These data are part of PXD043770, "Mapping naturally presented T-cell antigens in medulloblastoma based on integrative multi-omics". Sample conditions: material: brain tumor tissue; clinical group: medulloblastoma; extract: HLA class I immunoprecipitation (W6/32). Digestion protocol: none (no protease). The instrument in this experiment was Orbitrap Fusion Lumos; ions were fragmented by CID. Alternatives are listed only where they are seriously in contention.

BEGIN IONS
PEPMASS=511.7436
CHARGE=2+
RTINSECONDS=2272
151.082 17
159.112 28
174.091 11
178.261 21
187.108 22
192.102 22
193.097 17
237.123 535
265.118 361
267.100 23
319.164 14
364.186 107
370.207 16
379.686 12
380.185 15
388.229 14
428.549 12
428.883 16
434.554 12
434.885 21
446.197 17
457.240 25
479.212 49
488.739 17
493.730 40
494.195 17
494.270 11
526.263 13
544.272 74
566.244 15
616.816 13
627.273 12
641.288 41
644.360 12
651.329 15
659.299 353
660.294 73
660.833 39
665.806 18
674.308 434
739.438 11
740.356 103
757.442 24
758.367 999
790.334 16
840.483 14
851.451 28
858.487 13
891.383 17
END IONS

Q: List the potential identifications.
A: TYVDSSHTI, probability 99%

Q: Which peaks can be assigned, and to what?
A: 370.207: y3; 457.240: y4; 544.272: y5; 659.299: y6; 758.367: y7; 379.686: y7 2+; 265.118: b2; 364.186: b3; 479.212: b4; 566.244: b5; 790.334: b7; 891.383: b8; 446.197: b8 2+; 526.263: y5-H2O; 641.288: y6-H2O; 740.356: y7-H2O; 237.123: a2
Probable second peptide in the scan: TATKIEITM[Oxidation]/2 at m/z 512.27, with 267.100: y2; 380.185: y3; 644.360: b6; 757.442: b7; 851.451: y7; 858.487: b8